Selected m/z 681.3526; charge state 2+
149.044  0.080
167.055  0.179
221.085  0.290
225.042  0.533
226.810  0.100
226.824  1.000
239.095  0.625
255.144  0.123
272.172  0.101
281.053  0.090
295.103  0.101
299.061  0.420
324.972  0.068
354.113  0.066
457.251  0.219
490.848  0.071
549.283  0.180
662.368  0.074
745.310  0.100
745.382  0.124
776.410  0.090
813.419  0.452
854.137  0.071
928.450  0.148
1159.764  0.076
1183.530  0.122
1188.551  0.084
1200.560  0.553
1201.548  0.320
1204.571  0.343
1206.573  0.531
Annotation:
272.172 → y2
457.251 → y4
813.419 → y7
928.450 → y8
549.283 → b2
662.368 → b3
776.410 → b4
255.144 → y2-NH3
Likeliest peptide: (+304.21)-EDLNENAPR (confidence 99%)
PTMs: a TMTpro tag on the N-terminus
Molecular formula: C50[13C]7H93N15[15N]2O21
Precursor mass error: -0.1 ppm
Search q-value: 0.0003
Observed mass: 1360.691 Da

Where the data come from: The sample was digested using trypsin. Data were collected on Orbitrap Fusion Lumos.